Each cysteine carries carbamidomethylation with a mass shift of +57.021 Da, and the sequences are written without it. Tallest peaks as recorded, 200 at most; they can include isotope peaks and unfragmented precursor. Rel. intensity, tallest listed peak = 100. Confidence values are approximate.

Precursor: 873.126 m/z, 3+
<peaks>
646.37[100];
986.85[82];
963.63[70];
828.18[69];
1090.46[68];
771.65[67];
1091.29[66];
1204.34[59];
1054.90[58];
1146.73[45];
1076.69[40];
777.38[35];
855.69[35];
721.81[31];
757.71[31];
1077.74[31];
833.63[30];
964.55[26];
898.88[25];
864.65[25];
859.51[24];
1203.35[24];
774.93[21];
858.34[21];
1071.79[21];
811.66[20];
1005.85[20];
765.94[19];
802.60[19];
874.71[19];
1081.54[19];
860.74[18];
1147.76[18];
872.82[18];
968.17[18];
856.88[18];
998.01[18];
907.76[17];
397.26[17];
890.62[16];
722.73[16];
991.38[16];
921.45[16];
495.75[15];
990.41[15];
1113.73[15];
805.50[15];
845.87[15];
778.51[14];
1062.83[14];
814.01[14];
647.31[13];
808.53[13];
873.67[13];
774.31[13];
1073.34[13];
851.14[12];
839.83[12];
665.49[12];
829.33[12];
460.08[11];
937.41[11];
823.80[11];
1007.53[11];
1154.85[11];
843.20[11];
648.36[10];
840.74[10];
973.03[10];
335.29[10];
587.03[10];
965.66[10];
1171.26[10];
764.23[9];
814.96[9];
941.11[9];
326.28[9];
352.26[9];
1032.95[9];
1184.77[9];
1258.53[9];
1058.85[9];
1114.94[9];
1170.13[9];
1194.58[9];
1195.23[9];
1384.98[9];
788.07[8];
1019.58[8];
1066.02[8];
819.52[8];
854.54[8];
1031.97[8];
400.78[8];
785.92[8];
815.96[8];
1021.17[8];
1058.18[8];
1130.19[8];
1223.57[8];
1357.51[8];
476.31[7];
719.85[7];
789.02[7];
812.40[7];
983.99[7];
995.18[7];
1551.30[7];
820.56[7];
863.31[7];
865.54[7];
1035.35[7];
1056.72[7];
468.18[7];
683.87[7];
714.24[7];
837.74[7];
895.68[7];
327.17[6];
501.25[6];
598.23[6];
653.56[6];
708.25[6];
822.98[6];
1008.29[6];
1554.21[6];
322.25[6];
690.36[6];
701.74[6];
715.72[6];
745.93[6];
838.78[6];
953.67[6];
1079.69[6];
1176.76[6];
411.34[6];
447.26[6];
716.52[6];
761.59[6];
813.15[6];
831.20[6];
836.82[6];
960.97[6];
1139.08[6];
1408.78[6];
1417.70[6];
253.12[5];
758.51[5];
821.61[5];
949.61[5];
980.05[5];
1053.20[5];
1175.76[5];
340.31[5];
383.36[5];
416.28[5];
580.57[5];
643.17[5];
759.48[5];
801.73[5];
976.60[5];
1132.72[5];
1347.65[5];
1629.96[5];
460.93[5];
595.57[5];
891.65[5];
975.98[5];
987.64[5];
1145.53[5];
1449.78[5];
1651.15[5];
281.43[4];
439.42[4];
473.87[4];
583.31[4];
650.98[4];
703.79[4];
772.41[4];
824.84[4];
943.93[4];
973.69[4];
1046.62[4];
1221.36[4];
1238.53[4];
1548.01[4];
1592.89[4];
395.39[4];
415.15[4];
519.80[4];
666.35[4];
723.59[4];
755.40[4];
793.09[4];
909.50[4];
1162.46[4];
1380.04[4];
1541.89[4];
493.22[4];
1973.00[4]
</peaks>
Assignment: LVLIANNVDPIELVLWMPTLCR with a potassium ion in place of a proton (+37.956 Da) (unlocalised)
Confidence: 90%
Source protein: 60S ribosomal protein L7a (Tb08.29O4.590, Q57VM1); Taxon: Trypanosoma brucei; Observed mass: 2616.356 Da
Marked peaks: b3+ at 326.28, y2+ at 335.29, b4+ at 439.42, y5+ at 646.37, y5+ 13C at 647.31, b12++ at 665.49, b13++ at 721.81, y12++ at 765.94, b14++ at 771.65, y6+ at 777.38, y6+ 13C at 778.51, b15++ at 828.18, b16++ at 921.45, y7+ at 963.63, y7+ 13C at 964.55, b17++ at 986.85, b9+ at 990.41, y17++ at 1054.90, y8+ at 1076.69, y8+ 13C at 1077.74, y18++ at 1090.46, y19++ at 1146.73, y9+ at 1175.76, y20++ at 1203.35, y11+ at 1417.70, b14+ at 1541.89

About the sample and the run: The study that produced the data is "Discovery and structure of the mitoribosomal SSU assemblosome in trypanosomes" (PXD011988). organism=Trypanosoma brucei brucei TREU927. Sample details: strain: TREU927; material: affinity-purified mitoribosomal small subunit assembly intermediate. Protein digestion was performed with trypsin. Spectrometer: LTQ Orbitrap Elite. The fragment scans are low resolution (about ±0.5 m/z).